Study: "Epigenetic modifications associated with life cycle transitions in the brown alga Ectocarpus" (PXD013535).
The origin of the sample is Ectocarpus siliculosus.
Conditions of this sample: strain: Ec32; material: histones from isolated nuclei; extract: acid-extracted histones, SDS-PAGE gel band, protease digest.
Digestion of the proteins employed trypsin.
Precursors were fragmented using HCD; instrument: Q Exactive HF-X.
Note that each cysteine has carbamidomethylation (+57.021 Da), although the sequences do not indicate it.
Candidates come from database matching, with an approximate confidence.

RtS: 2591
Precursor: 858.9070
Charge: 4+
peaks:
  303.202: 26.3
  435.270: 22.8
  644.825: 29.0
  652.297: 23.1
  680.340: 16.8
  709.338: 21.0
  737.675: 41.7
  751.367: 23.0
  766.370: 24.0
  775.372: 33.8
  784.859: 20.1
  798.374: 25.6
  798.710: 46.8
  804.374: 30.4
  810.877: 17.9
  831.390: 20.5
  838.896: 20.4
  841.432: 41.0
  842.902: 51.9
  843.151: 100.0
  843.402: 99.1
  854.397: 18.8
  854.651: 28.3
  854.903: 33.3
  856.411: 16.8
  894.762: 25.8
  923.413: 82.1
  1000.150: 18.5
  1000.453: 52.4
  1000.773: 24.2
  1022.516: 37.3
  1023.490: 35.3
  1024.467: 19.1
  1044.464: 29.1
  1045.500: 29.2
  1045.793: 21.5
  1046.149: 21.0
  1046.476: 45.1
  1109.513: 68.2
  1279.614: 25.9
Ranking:
  ALLHSSHLYHEATHNM[Oxidation]ASHGISVGDVSM[Oxidation]DVGK: 0.90
Calculated monoisotopic mass: 3431.5987 Da; Precursor error: +0.1 ppm; Cleavages seen: 13 of 31; Organism: Ectocarpus siliculosus; Neutral mass: 3431.599 Da; Stretches of unproven order: A1-L3, S5-E11, T13-N15, M16-H19, G24-D25, S27-D29, V30-K32
Peak annotations: 843.15 precursor-CH4SO^4 iso1, 843.40 precursor-CH4SO^4 iso2, 923.41 y9, 1109.51 y11, 1000.45 b18-NH3^2, 842.90 precursor-CH4SO^4, 737.68 b20^3, 775.37 b21^3, 854.90 precursor-NH3^4 iso1, 804.37 b22^3, 644.83 b11^2, 854.65 precursor-NH3^4, 303.20 y3, 1279.61 y13, 894.76 b25^3, 652.30 y6, 751.37 y7, 435.27 b4, 1045.79 y29^3, 854.40 precursor-H2O^4, 680.34 b12^2, 856.41 b15^2